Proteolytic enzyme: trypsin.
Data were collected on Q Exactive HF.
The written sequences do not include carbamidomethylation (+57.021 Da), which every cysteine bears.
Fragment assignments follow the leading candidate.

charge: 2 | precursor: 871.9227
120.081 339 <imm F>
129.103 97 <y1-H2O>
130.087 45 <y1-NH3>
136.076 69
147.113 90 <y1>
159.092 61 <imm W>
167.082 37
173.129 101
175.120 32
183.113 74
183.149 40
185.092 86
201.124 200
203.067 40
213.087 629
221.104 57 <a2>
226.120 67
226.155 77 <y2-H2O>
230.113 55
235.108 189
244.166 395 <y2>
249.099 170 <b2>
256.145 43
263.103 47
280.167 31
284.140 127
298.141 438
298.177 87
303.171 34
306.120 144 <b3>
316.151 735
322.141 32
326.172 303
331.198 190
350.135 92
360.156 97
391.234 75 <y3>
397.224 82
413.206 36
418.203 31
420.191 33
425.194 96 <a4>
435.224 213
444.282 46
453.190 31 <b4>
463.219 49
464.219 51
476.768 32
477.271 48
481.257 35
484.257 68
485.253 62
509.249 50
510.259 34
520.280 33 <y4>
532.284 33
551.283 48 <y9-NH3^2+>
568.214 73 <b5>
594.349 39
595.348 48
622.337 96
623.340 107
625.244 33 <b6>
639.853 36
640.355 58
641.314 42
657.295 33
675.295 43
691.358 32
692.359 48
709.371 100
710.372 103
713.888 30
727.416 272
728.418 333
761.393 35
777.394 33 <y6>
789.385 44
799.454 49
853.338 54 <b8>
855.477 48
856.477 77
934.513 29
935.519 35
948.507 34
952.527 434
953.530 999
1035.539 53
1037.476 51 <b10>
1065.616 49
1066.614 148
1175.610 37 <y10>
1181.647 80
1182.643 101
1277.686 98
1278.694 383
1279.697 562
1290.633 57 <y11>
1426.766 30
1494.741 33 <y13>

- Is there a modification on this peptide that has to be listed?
  Yes, the peptide carries cyclisation to pyroglutamate on the N-terminus.

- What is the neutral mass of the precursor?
  1741.831 Da, obtained as 2 × (m/z − 1.00728).

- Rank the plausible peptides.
  * [Gln->pyro-Glu]-QHGFDGIDIAWEFPK: 0.99

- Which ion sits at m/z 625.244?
  m/z 625.244, ion b6, the first 6 residues (QHGFDG), charge 1+.

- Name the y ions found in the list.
  y1, y2, y3, y4, y6, y10, y11 and y13.

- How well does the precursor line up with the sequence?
  Theoretical m/z 871.9123; mass error +11.9 ppm.

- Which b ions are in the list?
  b2, b3, b4, b5, b6, b8 and b10.